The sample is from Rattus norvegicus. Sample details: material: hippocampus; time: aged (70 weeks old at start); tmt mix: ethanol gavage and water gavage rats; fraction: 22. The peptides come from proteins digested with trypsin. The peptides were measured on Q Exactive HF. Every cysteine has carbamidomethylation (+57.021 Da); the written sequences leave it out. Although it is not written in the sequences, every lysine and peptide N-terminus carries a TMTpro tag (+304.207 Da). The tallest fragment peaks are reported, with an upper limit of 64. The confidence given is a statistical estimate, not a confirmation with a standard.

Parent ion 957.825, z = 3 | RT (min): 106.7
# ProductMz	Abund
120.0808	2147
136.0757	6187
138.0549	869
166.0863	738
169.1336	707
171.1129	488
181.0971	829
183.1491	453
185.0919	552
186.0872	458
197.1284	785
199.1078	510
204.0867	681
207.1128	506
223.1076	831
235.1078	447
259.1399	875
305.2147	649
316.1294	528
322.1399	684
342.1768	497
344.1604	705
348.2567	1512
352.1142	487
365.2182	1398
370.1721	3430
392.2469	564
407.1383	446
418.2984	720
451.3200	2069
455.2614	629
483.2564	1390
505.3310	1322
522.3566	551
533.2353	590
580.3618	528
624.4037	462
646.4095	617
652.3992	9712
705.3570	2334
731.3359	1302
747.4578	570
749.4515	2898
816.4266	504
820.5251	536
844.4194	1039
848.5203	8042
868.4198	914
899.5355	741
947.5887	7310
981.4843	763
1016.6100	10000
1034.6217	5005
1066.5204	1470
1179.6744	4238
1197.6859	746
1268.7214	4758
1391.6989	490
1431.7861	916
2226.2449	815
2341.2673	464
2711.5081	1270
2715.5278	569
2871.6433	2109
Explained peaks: 120.0808 is F immonium | 136.0757 is Y immonium | 166.0863 is y1 | 169.1336 is PV-CO internal | 171.1129 is IG internal | 181.0971 is PT-H2O internal | 185.0919 is PS internal | 186.0872 is GQ internal | 197.1284 is PV internal | 199.1078 is PT internal | 207.1128 is YA-CO internal | 223.1076 is y2 | 235.1078 is YA internal | 305.2147 is intact tag | 322.1399 is SYA internal | 370.1721 is PSGQ internal | 392.2469 is b1 | 483.2564 is PSGQI internal | 505.3310 is b2 | 624.4037 is a3 | 652.3992 is b3 | 705.3570 is y7 | 749.4515 is b4 | 820.5251 is a5 | 848.5203 is b5 | 868.4198 is y8 | 947.5887 is b6 | 1016.6100 is b7-H2O | 1034.6217 is b7 | 1066.5204 is y10 | 1179.6744 is b8-H2O | 1197.6859 is b8 | 1268.7214 is b9 | 1431.7861 is b10
Putative peptide: SLFPVVSYAYCTIPTYPSGQIGF (very strong, 99%)
Formula: C130[13C]7H200N26[15N]2O37S
Monoisotopic mass: 2870.4525 Da
Intensity explained: 77%
Backbone bonds with an ion: 15 of 22
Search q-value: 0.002
Cleavage: one end was not made by the enzyme
Residues the ladder does not order: C11-I13, P14-T15, P17-I21